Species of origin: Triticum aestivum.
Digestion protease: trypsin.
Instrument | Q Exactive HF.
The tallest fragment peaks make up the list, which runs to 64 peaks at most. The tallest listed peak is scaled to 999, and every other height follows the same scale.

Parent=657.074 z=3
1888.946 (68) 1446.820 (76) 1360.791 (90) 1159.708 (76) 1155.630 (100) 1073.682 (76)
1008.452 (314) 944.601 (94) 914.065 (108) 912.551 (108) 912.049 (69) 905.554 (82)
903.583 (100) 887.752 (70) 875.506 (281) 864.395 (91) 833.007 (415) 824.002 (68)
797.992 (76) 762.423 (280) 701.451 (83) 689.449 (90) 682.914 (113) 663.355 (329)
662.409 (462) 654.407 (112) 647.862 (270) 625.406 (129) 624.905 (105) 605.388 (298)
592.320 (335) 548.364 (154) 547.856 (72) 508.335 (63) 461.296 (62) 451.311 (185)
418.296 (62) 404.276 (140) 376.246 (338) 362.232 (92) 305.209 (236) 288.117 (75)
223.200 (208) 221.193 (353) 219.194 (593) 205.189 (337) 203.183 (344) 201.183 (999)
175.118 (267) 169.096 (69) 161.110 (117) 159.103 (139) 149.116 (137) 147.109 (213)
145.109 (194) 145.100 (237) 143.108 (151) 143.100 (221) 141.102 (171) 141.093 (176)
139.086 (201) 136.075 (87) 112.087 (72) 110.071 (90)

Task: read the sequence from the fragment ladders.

Precursor record: m/z 657.074 | charge 3+ | neutral mass 1968.200 Da.

Start at 19.018 (water plus a proton) and follow the y series from the C-terminus:
y1 451.311: +432.293 = K(+304.21)
y2 508.335: +57.024 = G
y3 605.388: +97.053 = P
y4 662.409: +57.021 = G
Interval from the last y ion to the full peptide (MH+): 1306.80 = an unresolved gap

The b series goes from the N-terminus, and its starting value is a proton (1.007):
b1 376.246: +375.239 = A with the terminal +304.21
b3 592.320: +216.074 = maybe D + T, or E + S; order not shown
b4 663.355: +71.035 = A
b5 762.423: +99.068 = V
b6 875.506: +113.083 = L/I

From b 875.506, y 662.409 and the neutral mass: 432.30 = K(+304.21)

Partial sequence: (+304.21)-A{216.074}AVLK(+304.21)GPGK(+304.21). Each L may be isoleucine.

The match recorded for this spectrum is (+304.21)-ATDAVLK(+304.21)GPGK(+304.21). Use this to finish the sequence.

TD weighs 216.075, for the gap of 216.074.
Peptide mass: 1968.214 Da (calculated).

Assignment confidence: 99%
Peaks accounted for: 451.311: y1+ | 508.335: y2+ | 605.388: y3+ | 662.409: y4+ | 547.856: y5++ | 689.449: y8++ | 376.246: b1+ | 592.320: b3+ | 663.355: b4+ | 762.423: b5+ | 875.506: b6+ | 654.407: b7++ | 682.914: b8++ | 288.117: internal TDA | 305.209: whole tag